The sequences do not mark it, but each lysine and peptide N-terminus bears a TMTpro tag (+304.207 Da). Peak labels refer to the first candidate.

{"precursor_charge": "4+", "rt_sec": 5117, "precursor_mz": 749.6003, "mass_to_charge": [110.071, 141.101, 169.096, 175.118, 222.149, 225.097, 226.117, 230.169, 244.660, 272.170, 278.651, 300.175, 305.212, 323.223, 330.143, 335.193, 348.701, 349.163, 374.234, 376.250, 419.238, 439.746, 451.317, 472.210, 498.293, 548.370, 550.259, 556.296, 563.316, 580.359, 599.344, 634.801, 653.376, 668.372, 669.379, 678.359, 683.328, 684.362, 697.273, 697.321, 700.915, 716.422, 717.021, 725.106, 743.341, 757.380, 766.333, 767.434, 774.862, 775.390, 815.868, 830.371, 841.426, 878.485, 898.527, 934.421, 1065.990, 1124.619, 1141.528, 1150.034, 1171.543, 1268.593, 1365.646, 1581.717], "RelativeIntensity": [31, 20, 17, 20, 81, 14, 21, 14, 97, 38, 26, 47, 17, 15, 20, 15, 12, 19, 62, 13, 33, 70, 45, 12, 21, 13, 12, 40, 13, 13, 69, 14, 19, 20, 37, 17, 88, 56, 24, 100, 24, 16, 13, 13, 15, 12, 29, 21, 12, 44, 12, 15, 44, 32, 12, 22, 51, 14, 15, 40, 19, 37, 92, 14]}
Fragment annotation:
175.118	y1
272.170	y2
419.238	y3
556.296	y4
278.651	y4(2+)
669.379	y5
335.193	y5(2+)
841.426	y7
1171.543	y10
1268.593	y11
634.801	y11(2+)
1365.646	y12
683.328	y12(2+)
1581.717	y14
1065.990	y19(2+)
1150.034	y21(2+)
472.210	b1
697.321	b3
815.868	b12(2+)
1141.528	y21-NH3(2+)
599.344	b3-H3PO4
767.434	b5-H3PO4
725.106	prec-H3PO4(4+)
141.101	internal PA-CO
169.096	internal PA
225.097	internal SH
226.117	internal PQ
550.259	internal PDLSH
110.071	Imm-H
305.212	intact tag
Shortlist:
1. S[+79.9663]PQPAPDLSHSEPPSNEGDIHFPR 99%
Calculated monoisotopic mass: 2994.3834 Da
Mass error: -3.8 ppm
Share of listed intensity explained: 51%
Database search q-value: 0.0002
Residues the ladder does not order: P2-Q3, P4-A5, P6-H10, S11-E12, S15-E17, G18-D19

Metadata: Sample conditions: fraction: 5. enzyme=trypsin. Fragment ions were generated by HCD.